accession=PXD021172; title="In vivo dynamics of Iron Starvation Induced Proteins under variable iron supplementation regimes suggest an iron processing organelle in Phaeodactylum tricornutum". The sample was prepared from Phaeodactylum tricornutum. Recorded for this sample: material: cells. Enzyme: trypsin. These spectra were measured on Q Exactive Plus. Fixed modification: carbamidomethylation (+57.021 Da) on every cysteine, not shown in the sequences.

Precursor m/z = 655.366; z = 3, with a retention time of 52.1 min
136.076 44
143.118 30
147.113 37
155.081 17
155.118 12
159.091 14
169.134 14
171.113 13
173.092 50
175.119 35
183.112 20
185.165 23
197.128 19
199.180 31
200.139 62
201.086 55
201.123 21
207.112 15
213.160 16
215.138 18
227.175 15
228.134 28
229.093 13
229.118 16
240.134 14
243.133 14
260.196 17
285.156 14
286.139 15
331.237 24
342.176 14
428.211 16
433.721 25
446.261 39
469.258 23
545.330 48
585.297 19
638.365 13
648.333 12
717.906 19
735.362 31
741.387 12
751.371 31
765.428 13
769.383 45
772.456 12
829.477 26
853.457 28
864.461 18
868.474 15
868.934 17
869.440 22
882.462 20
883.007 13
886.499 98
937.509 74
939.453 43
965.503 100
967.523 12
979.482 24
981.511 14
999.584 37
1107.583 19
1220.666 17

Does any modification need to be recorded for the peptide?
None to report.

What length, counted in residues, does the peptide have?
Its length is 19 residues.

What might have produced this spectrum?
1. AEVERPSPVLGGNIVDALK | 99%

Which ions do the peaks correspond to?
LG-CO internal (143.118), y1 (147.113), PV-CO internal (169.134), LG internal (171.113), a2 (173.092), VL-CO internal (185.165), PV internal (197.128), NI-CO internal (200.139), b2 (201.086), EV-CO internal (201.123), VL internal (213.160), NI internal (228.134), GGN internal (229.093), EV internal (229.118), y2 (260.196), GNI internal (285.156), VDA internal (286.139), y3 (331.237), LGGN internal (342.176), b8(2+) (433.721), y4 (446.261), y5 (545.330), b5 (585.297), a7 (741.387), b7-H2O (751.371), b7 (769.383), y7 (772.456), y8 (829.477), y9 (886.499), a9 (937.509), b9 (965.503), y10 (999.584)

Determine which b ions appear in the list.
b2, b5, b7, b8 and b9.

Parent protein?
UBX domain-containing protein (PTTT1_LOCUS43786, A0A8J9TBN5), residues 212 to 230.

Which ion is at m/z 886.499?
m/z 886.499: y9, the last 9 residues (GGNIVDALK), charge 1+.